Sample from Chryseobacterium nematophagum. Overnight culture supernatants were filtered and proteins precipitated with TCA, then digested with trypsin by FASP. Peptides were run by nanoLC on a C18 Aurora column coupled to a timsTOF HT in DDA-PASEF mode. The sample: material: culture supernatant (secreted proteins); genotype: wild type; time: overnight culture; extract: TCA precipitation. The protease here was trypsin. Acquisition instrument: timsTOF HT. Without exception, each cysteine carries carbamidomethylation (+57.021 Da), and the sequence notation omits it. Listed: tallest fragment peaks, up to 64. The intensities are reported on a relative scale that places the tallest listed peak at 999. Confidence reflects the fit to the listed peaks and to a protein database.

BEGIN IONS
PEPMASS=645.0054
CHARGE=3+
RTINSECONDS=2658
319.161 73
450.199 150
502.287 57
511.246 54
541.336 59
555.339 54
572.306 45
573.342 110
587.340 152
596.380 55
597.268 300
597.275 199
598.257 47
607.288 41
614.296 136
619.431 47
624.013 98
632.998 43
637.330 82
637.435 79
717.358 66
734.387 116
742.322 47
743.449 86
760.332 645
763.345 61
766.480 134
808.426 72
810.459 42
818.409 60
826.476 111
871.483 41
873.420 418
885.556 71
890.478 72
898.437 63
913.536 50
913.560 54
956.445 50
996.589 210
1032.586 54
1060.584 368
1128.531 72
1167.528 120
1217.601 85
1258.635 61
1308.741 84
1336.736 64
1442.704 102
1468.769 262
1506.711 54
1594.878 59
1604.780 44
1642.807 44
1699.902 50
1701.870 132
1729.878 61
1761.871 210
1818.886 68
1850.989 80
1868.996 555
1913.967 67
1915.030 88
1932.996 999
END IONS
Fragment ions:
319.161,y3+
450.199,y4+
587.340,b10++
597.268,y5+
619.431,b6-H2O+
637.435,b6+
742.322,y6-H2O+
760.332,y6+
766.480,b7+
873.420,y7+
885.556,a8+
913.560,b8+
996.589,b9-CH4SO+
1032.586,a9+
1060.584,b9+
1167.528,y9+
1308.741,a11+
1336.736,b11+
1442.704,y12-CH4SO+
1506.711,y12+
1701.870,a14+
1729.878,b14+
1932.996,precursor+
Likeliest peptide: GIKKPIEFM[+15.9949]IYFMDGK [very high]
PTMs: oxidation on M9
Formula: C91H141N19O23S2
Precursor error: +2.8 ppm
Backbone bonds with an ion: 10 of 15
Source protein: Aminopeptidase N (D1632_13225, A0A3M7L965)
Position in protein: 589-604
Neutral mass: 1931.994 Da
Order taken from the database: G1-K4, P5-I6, G15-K16